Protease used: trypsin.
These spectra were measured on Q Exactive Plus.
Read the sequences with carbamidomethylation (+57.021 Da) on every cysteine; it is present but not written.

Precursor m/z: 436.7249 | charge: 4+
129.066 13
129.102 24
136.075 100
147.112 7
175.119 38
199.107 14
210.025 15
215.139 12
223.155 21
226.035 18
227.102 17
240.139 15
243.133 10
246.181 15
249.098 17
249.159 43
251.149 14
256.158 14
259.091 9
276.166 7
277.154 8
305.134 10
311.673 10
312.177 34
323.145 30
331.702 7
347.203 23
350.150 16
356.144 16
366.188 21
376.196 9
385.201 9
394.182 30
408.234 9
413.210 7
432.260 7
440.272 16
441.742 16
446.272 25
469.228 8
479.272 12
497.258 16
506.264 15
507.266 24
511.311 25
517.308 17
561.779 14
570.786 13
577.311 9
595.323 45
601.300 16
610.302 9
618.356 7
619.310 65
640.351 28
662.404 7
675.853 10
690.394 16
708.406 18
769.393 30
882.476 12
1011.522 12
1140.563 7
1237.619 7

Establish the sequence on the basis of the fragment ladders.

Converting the precursor at m/z 436.7249 (4+) to neutral mass gives 1742.870 Da.

y ladder (C-terminus first), start = water + proton (19.018):
y1 175.119: +156.101 = R
y2 312.177: +137.058 = H
y3 440.272: +128.095 = K
y4 511.311: +71.039 = A
y5 640.351: +129.040 = E
y6 769.393: +129.042 = E
y7 882.476: +113.083 = L/I
y8 1011.522: +129.046 = E
y9 1140.563: +129.041 = E
y10 1237.619: +97.056 = P
What is left from the last y ion to MH+: 506.26 = a gap of unknown composition

b series, read from the N-terminus, starting from a proton (1.007):
b(n) 129.066: +128.059 = perhaps Q, or A + G (order unknown)
b(n) 394.182: +265.116 = perhaps H + Q (order unknown)
b(n) 507.266: +113.084 = L/I

The steps fix {128.059}{265.116}LPEELEEAKHR, where a mass stands for residues that they leave open. I and L are not distinguished.

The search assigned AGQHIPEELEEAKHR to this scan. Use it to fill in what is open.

128.059 = AG (calculated 128.059)
265.116 = QH (calculated 265.117)
Its calculated mass is 1742.870 Da, and the precursor gives 1742.870.

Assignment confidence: almost certain
Peak identities:
mz,ion
175.119,y1
312.177,y2
440.272,y3
511.311,y4
256.158,y4^2
640.351,y5
769.393,y6
385.201,y6^2
882.476,y7
441.742,y7^2
1011.522,y8
506.264,y8^2
1140.563,y9
570.786,y9^2
1237.619,y10
619.310,y10^2
413.210,y10^3
675.853,y11^2
129.066,b2
394.182,b4
507.266,b5
311.673,y5-H2O^2
376.196,y6-H2O^2
497.258,y8-H2O^2
561.779,y9-H2O^2
610.302,y10-H2O^2
366.188,a4
479.272,a5
199.107,internal-PE-CO
215.139,internal-EL-CO
223.155,internal-HI-CO
227.102,internal-PE
243.133,internal-EL
251.149,internal-HI
259.091,internal-EE
323.145,internal-GQH
356.144,internal-PEE
469.228,internal-IPEE